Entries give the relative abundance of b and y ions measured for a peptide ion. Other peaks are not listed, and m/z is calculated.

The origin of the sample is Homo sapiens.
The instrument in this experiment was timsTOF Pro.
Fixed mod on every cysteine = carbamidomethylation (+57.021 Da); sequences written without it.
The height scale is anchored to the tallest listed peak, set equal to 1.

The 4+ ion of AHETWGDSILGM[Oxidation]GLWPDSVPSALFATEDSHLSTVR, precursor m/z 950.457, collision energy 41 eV
{338.146, 0.35} b3
{399.164, 0.11} b7^2+
{400.225, 0.44} y7^2+
{439.194, 0.20} b4
{442.680, 0.24} b8^2+
{462.267, 0.27} y4
{499.222, 0.28} b9^2+
{555.764, 0.36} b10^2+
{572.783, 0.20} y10^2+
{575.351, 0.30} y5
{584.275, 0.25} b11^2+
{608.302, 0.32} y11^2+
{625.273, 0.33} b5
{657.793, 0.24} b12^2+
{681.836, 0.24} y12^2+
{686.304, 0.37} b13^2+
{712.410, 0.24} y6
{742.846, 0.29} b14^2+
{797.321, 0.31} b7
{799.442, 0.12} y7
{817.413, 0.22} y15^2+
{835.885, 0.16} b15^2+
{865.939, 1.00} y16^2+
{884.353, 0.38} b8
{914.469, 0.11} y8
{915.473, 0.29} y17^2+
{941.925, 0.44} b17^2+
{958.989, 0.28} y18^2+
{997.437, 0.28} b9
{1016.503, 0.25} y19^2+
{1043.512, 0.11} y9
{1065.029, 0.40} y20^2+
{1083.502, 0.14} b20^2+
{1110.521, 0.29} b10
{1144.559, 0.20} y10
{1158.069, 0.43} y21^2+
{1167.543, 0.10} b11
{1214.611, 0.24} y22^2+
{1215.596, 0.23} y11
{1243.122, 0.10} y23^2+
{1314.578, 0.10} b12
{1371.600, 0.11} b13
{1475.749, 0.15} y13
{1484.684, 0.15} b14

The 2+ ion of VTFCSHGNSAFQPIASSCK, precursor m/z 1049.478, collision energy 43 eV
{394.175, 0.46} y3
{481.208, 0.44} y4
{508.222, 0.89} b4
{552.245, 0.62} y5
{595.254, 0.46} b5
{732.313, 0.66} b6
{762.381, 1.00} y7
{789.335, 0.12} b7
{890.440, 0.47} y8
{903.378, 0.23} b8
{1108.546, 0.20} y10
{1195.578, 0.44} y11
{1336.574, 0.13} b12

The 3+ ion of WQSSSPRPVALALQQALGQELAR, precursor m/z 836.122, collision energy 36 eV
{246.156, 0.13} y2
{315.145, 0.42} b2
{359.240, 0.14} y3
{393.727, 0.35} y7^2+
{402.177, 0.18} b3
{415.201, 0.21} b7^2+
{488.283, 0.23} y4
{489.209, 0.18} b4
{493.275, 0.23} y9^2+
{513.262, 0.11} b9^2+
{548.780, 0.26} b10^2+
{557.304, 0.30} y10^2+
{576.241, 0.05} b5
{605.322, 0.33} b11^2+
{613.846, 0.50} y11^2+
{616.341, 0.25} y5
{640.841, 0.42} b12^2+
{673.363, 1.00} y6
{697.383, 0.47} b13^2+
{705.907, 0.35} y13^2+
{761.412, 0.47} b14^2+
{786.447, 0.51} y7
{825.442, 0.05} b15^2+
{829.395, 0.05} b7
{857.484, 0.47} y8
{860.960, 0.41} b16^2+
{917.502, 0.54} b17^2+
{946.013, 0.37} b18^2+
{966.063, 0.36} y18^2+
{985.543, 0.55} y9
{1025.516, 0.19} b9
{1053.095, 0.24} y20^2+
{1074.563, 0.21} b20^2+
{1096.611, 0.46} y21^2+
{1113.601, 0.06} y10
{1160.640, 0.12} y22^2+
{1166.624, 0.17} b22^2+
{1209.637, 0.16} b11
{1226.685, 0.13} y11
{1280.675, 0.27} b12
{1297.722, 0.24} y12
{1393.759, 0.22} b13

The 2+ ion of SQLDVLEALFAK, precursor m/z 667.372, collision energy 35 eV
{216.098, 0.55} b2
{218.150, 1.00} y2
{329.182, 0.37} b3
{365.218, 0.57} y3
{444.209, 0.20} b4
{478.302, 0.11} y4
{543.277, 0.36} b5
{549.340, 0.48} y5
{678.382, 0.63} y6
{785.404, 0.37} b7
{791.466, 0.46} y7
{856.441, 0.17} b8
{890.535, 0.52} y8
{1005.562, 0.69} y9
{1118.646, 0.49} y10

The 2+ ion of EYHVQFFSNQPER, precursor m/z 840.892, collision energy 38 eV
{401.214, 0.46} y3
{430.172, 0.64} b3
{529.241, 0.80} b4
{529.273, 0.33} y4
{643.316, 0.71} y5
{657.299, 0.99} b5
{730.348, 0.27} y6
{804.367, 0.95} b6
{877.416, 0.65} y7
{1024.485, 1.00} y8
{1152.511, 0.79} b9
{1152.543, 0.58} y9
{1251.612, 0.49} y10
{1280.569, 0.39} b10

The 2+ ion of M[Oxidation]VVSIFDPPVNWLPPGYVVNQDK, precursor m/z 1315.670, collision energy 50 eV
{346.180, 0.88} b3
{433.212, 0.92} b4
{504.241, 0.95} y4
{546.296, 1.00} b5
{603.310, 0.93} y5
{693.364, 0.14} b6
{702.378, 0.31} y6
{808.391, 0.66} b7
{865.441, 0.70} y7
{905.444, 0.54} b8
{1019.516, 0.15} y9
{1101.565, 0.45} b10
{1116.568, 0.73} y10
{1215.608, 0.50} b11
{1229.652, 0.84} y11
{1401.687, 0.14} b12
{1514.771, 0.92} b13

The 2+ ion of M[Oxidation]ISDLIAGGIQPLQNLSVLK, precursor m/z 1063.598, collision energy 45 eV
{260.197, 0.28} y2
{261.127, 0.37} b2
{348.159, 0.05} b3
{359.265, 0.31} y3
{446.297, 0.63} y4
{463.186, 0.45} b4
{559.381, 0.28} y5
{576.270, 1.00} b5
{673.424, 0.24} y6
{689.354, 0.91} b6
{760.391, 0.40} b7
{801.483, 0.22} y7
{817.412, 0.25} b8
{874.434, 0.17} b9
{914.567, 0.05} y8
{987.518, 0.26} b10
{1011.620, 0.81} y9
{1115.577, 0.38} b11
{1139.678, 0.32} y10
{1252.762, 0.24} y11
{1309.784, 0.12} y12
{1366.805, 0.20} y13
{1437.842, 0.09} y14
{1550.927, 0.16} y15

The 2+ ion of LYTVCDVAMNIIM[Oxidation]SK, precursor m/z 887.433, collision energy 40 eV
{234.145, 0.43} y2
{277.155, 0.57} b2
{378.202, 1.00} b3
{381.180, 0.70} y3
{477.271, 0.31} b4
{494.264, 0.65} y4
{607.348, 0.32} y5
{637.301, 0.24} b5
{721.391, 0.30} y6
{752.328, 0.27} b6
{851.397, 0.24} b7
{852.432, 0.29} y7
{922.434, 0.20} b8
{923.469, 0.53} y8
{1022.537, 0.24} y9
{1137.564, 0.30} y10
{1167.517, 0.09} b10
{1280.601, 0.13} b11
{1297.595, 0.31} y11
{1393.685, 0.03} b12
{1396.663, 0.20} y12
{1497.711, 0.03} y13

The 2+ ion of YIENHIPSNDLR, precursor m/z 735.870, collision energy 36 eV
{288.203, 0.59} y2
{517.273, 0.40} y4
{520.240, 0.52} b4
{604.305, 0.59} y5
{657.299, 0.40} b5
{701.358, 1.00} y6
{770.383, 0.37} b6
{814.442, 0.83} y7
{867.436, 0.19} b7
{1065.544, 0.45} y9
{1068.511, 0.10} b9

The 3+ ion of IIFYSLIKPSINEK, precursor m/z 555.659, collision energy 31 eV
{227.175, 0.09} b2
{276.155, 0.12} y2
{374.244, 0.13} b3
{390.198, 0.09} y3
{408.235, 0.25} y7^2+
{464.777, 0.23} y8^2+
{503.282, 0.15} y4
{521.319, 0.12} y9^2+
{537.307, 0.04} b4
{564.835, 0.16} y10^2+
{590.314, 0.19} y5
{624.339, 0.21} b5
{638.389, 0.04} b11^2+
{646.366, 0.20} y11^2+
{687.367, 1.00} y6
{719.901, 0.24} y12^2+
{737.423, 0.08} b6
{776.443, 0.14} y13^2+
{815.462, 0.57} y7
{928.546, 0.21} y8
{1041.630, 0.10} y9
{1128.662, 0.10} y10
{1291.726, 0.08} y11

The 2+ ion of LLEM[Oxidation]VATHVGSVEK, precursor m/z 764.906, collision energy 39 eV
{227.175, 0.29} b2
{276.155, 0.46} y2
{356.218, 0.22} b3
{375.224, 0.44} y3
{462.256, 0.49} y4
{503.253, 0.78} b4
{519.277, 0.79} y5
{602.322, 0.30} b5
{618.346, 0.55} y6
{673.359, 0.31} b6
{755.405, 0.47} y7
{774.407, 0.22} b7
{856.452, 1.00} y8
{927.489, 0.35} y9
{1010.534, 0.35} b9
{1026.558, 0.26} y10
{1067.555, 0.09} b10
{1173.593, 0.17} y11
{1302.636, 0.09} y12
{1382.698, 0.09} b13

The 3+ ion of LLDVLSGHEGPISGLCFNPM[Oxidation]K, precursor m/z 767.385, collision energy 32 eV
{342.202, 0.71} b3
{391.201, 0.72} y3
{406.675, 0.49} y6^2+
{441.271, 0.60} b4
{505.244, 0.14} y4
{511.269, 0.35} b10^2+
{535.244, 0.63} y9^2+
{554.355, 0.22} b5
{641.387, 0.39} b6
{652.312, 0.72} y5
{659.854, 0.69} b13^2+
{801.874, 0.13} y14^2+
{812.343, 0.35} y6
{824.922, 0.51} b16^2+
{930.443, 0.82} y17^2+
{964.510, 0.63} b9
{979.977, 0.61} y18^2+
{982.448, 0.61} y8
{1021.531, 0.39} b10
{1037.490, 0.67} y19^2+
{1069.480, 0.34} y9
{1077.522, 0.25} b20^2+
{1094.032, 1.00} y20^2+
{1182.565, 0.59} y10
{1231.668, 0.11} b12

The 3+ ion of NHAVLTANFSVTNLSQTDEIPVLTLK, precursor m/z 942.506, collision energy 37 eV
{252.109, 0.27} b2
{260.197, 0.24} y2
{323.146, 0.30} b3
{335.729, 0.25} y6^2+
{361.245, 0.24} y3
{411.217, 0.09} b8^2+
{422.215, 0.21} b4
{474.329, 0.28} y4
{484.751, 0.21} b9^2+
{528.267, 0.33} b10^2+
{535.299, 0.26} b5
{577.801, 0.16} b11^2+
{628.325, 0.23} b12^2+
{628.858, 0.22} y11^2+
{636.346, 0.21} b6
{670.450, 1.00} y6
{672.374, 0.11} y12^2+
{685.347, 0.17} b13^2+
{707.383, 0.12} b7
{728.917, 0.24} y13^2+
{741.889, 0.28} b14^2+
{783.534, 0.11} y7
{785.405, 0.20} b15^2+
{821.426, 0.39} b8
{836.462, 0.13} y15^2+
{849.434, 0.17} b16^2+
{899.958, 0.21} b17^2+
{912.576, 0.24} y8
{929.512, 0.18} y17^2+
{957.471, 0.19} b18^2+
{968.495, 0.04} b9
{1021.993, 0.20} b19^2+
{1027.603, 0.25} y9
{1055.527, 0.04} b10
{1078.535, 0.09} b20^2+
{1128.651, 0.20} y10
{1154.595, 0.25} b11
{1202.652, 0.04} y22^2+
{1233.137, 0.22} b23^2+
{1255.643, 0.09} b12
{1256.710, 0.18} y11
{1283.661, 0.16} b24^2+
{1343.742, 0.20} y12
{1482.770, 0.13} b14
{1671.916, 0.08} y15